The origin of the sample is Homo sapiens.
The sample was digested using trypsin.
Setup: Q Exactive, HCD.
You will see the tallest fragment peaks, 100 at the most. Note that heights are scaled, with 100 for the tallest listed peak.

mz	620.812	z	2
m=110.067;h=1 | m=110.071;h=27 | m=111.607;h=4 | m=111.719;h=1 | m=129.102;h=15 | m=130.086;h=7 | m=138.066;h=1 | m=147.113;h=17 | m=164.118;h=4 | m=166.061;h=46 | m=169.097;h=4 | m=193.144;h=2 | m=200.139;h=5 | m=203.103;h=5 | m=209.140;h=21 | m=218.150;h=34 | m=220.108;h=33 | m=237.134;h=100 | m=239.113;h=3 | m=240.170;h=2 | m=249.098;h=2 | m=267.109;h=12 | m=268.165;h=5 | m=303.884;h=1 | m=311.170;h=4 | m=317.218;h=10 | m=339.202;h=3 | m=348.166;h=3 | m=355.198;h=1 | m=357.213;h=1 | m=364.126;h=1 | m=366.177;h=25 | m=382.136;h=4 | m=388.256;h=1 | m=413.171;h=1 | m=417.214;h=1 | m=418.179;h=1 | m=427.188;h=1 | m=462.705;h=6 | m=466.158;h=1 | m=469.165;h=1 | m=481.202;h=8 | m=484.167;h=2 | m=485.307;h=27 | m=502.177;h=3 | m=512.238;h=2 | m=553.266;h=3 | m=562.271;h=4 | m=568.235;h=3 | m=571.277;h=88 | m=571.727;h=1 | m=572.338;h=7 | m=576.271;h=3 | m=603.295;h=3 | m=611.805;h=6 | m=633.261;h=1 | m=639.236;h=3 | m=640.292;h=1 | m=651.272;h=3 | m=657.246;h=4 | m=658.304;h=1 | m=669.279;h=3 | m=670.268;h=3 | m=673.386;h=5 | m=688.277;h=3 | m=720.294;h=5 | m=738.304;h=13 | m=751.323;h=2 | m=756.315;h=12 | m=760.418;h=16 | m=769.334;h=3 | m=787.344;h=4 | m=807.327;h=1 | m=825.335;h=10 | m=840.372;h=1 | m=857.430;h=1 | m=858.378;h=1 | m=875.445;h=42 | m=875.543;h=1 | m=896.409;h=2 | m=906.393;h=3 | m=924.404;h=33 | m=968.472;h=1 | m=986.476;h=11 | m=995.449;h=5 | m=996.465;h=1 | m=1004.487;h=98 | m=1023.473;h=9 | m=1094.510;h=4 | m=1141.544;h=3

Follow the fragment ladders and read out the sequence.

The precursor at m/z 620.812, charge 2+, has a neutral mass of 1239.609 Da.

y-ion series, C-terminus onward, starting at 19.018 (water plus a proton):
y1 147.113: +128.095 = K
y2 218.150: +71.037 = A
y3 317.218: +99.068 = V
y4 388.256: +71.038 = A
y5 485.307: +97.051 = P
y6 572.338: +87.031 = S
y7 673.386: +101.048 = T
y8 760.418: +87.032 = S
y9 875.445: +115.027 = D
y10 1004.487: +129.042 = E
y11 1141.544: +137.057 = H
What remains between the final y ion and the whole peptide (MH+)? 99.07 = V

b series from the N-terminal end, starting value H+ (1.007):
b2 237.134: +236.127 = a gap (could be H + V, in either order)
b3 366.177: +129.043 = E
b4 481.202: +115.025 = D
b5 568.235: +87.033 = S
b6 669.279: +101.044 = T
b7 756.315: +87.036 = S
b9 924.404: +168.089 = a gap (could be A + P, in either order)
b10 1023.473: +99.069 = V
b11 1094.510: +71.037 = A
How far from the last b ion to MH+ minus water? 128.10 = K

Matched to VHEDSTSPAVAK, 1239.610 Da calc.

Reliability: very high
Peak assignments: 147.113: y1 +K, 218.150: y2 +A, 317.218: y3 +V, 388.256: y4 +A, 485.307: y5 +P, 572.338: y6 +S, 673.386: y7 +T, 760.418: y8 +S, 875.445: y9 +D, 1004.487: y10 +E, 1141.544: y11 +H, 571.277: y11 2+, 237.134: b2 +VH, 366.177: b3 +E, 481.202: b4 +D, 568.235: b5 +S, 669.279: b6 +T, 756.315: b7 +S, 427.188: b8 2+ +P, 924.404: b9 +A, 462.705: b9 2+, 1023.473: b10 +V, 512.238: b10 2+, 1094.510: b11 +A, 129.102: y1-H2O, 130.086: y1-NH3, 200.139: y2-H2O, 857.430: y9-H2O, 986.476: y10-H2O, 562.271: y11-H2O 2+, 348.166: b3-H2O, 651.272: b6-H2O, 738.304: b7-H2O, 418.179: b8-H2O 2+, 906.393: b9-H2O, 209.140: a2, 896.409: a9, 611.805: parent-H2O 2+, 169.097: internal-PA, 239.113: internal-HE-CO, 249.098: internal-HE-H2O, 267.109: internal-HE, 268.165: internal-PAV, 339.202: internal-PAVA, 355.198: internal-SPAV, 364.126: internal-HED-H2O, 382.136: internal-HED, 469.165: internal-HEDS, 110.071: Imm-H